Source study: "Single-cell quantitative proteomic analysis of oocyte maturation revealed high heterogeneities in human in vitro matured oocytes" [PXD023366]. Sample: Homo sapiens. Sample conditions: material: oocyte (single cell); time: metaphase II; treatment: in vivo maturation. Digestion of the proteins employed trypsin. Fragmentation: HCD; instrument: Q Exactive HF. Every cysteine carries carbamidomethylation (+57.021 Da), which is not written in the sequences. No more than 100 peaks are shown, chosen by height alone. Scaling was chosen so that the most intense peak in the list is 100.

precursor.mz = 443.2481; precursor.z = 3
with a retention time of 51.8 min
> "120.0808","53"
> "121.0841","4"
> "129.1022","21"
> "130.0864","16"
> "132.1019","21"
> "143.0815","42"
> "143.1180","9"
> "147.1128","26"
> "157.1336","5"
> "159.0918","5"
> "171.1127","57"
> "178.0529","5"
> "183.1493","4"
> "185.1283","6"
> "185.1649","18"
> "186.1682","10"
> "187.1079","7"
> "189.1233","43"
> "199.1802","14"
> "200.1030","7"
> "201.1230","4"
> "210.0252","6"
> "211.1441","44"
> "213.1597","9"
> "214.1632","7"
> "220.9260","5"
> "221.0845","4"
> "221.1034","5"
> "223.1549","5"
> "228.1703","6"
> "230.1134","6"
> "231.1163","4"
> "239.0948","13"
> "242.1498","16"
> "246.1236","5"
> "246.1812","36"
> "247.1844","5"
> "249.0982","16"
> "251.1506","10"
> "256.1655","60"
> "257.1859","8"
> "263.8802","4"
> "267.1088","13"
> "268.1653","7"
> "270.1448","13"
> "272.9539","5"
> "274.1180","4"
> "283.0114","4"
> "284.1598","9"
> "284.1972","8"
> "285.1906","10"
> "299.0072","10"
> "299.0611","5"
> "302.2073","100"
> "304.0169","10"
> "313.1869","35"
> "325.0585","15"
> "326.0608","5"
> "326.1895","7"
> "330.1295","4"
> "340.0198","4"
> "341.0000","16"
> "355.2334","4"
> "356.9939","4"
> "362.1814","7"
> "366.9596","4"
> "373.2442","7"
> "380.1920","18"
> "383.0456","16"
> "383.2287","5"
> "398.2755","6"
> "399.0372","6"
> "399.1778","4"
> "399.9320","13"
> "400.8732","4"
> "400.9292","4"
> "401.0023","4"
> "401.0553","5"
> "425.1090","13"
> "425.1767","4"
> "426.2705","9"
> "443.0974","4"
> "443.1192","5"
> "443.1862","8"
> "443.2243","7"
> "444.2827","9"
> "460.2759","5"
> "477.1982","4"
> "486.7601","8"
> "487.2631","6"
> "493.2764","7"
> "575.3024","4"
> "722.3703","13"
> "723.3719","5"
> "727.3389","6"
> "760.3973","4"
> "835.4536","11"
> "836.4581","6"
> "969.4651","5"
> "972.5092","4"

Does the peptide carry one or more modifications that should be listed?
None.

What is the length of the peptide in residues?
11 amino acid residues.

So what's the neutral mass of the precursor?
1326.722 Da, the result of (m/z minus 1.00728) times 3.

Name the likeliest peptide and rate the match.
LLEHLFDVDVK
Confidence: 99%

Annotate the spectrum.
{"120.0808": "imm(F)", "246.1812": "y2+", "147.1128": "y1+", "129.1022": "y1-H2O+", "130.0864": "y1-NH3+", "199.1802": "a2+", "722.3703": "y6+", "835.4536": "y7+", "486.7601": "y8++", "493.2764": "b4+", "836.4581": "y7+ isotope", "228.1703": "y2-H2O+", "487.2631": "y8++ isotope", "723.3719": "y6+ isotope", "460.2759": "y4+", "247.1844": "y2+ isotope", "575.3024": "y5+", "972.5092": "y8+", "121.0841": "imm(F) isotope"}

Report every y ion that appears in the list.
y1, y2, y4, y5, y6, y7 and y8.

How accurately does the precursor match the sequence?
Against the calculated m/z of 443.2467, the error is +3.1 ppm.

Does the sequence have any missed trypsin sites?
Zero missed sites.